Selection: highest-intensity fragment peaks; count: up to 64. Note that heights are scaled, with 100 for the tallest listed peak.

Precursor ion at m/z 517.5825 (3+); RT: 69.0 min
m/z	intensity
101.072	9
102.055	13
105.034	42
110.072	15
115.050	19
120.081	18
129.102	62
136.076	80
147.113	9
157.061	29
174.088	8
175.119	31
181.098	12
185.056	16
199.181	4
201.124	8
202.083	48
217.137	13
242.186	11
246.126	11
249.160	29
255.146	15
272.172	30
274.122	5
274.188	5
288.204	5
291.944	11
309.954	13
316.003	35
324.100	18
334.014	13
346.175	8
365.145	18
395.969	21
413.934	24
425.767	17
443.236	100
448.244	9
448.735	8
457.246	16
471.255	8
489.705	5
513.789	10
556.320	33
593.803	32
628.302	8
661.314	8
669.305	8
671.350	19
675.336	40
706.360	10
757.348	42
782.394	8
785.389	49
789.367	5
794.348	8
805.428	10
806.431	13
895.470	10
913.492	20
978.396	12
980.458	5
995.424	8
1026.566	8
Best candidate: SNYC(cam)LKNDLGNPR (prob. 99%)
Modified residues: carbamidomethylation on C4 | Mass error: -3.3 ppm | Explained intensity: 55% | Backbone bonds with an ion: 10 of 12
Fragment ions:
101.072	9	unknown
102.055	13	unknown
105.034	42	unknown
110.072	15	unknown
115.050	19	unknown
120.081	18	unknown
129.102	62	unknown
136.076	80	imm(Y)
147.113	9	unknown
157.061	29	unknown
174.088	8	a2+
175.119	31	y1+
181.098	12	unknown
185.056	16	b2-NH3+
199.181	4	unknown
201.124	8	unknown
202.083	48	b2+
217.137	13	unknown
242.186	11	LK internal
246.126	11	C(cam)L-CO internal
249.160	29	unknown
255.146	15	y2-NH3+
272.172	30	y2+
274.122	5	C(cam)L internal
274.188	5	unknown
288.204	5	unknown
291.944	11	unknown
309.954	13	unknown
316.003	35	unknown
324.100	18	YC(cam) internal
334.014	13	unknown
346.175	8	unknown
365.145	18	b3+
395.969	21	unknown
413.934	24	unknown
425.767	17	unknown
443.236	100	y4+
448.244	9	y8-H2O++
448.735	8	y8-NH3++
457.246	16	y8++
471.255	8	LKND internal
489.705	5	b8-NH3++
513.789	10	y9++
556.320	33	y5+
593.803	32	y10++
628.302	8	unknown
661.314	8	unknown
669.305	8	unknown
671.350	19	y6+
675.336	40	y11++
706.360	10	unknown
757.348	42	unknown
782.394	8	unknown
785.389	49	y7+
789.367	5	unknown
794.348	8	unknown
805.428	10	unknown
806.431	13	unknown
895.470	10	y8-H2O+
913.492	20	y8+
978.396	12	b8-NH3+
980.458	5	unknown
995.424	8	b8+
1026.566	8	y9+

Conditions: The sample originates from Homo sapiens. Sample details: method: Q Exactive, LC-MS/MS. Method used for fragmentation: HCD.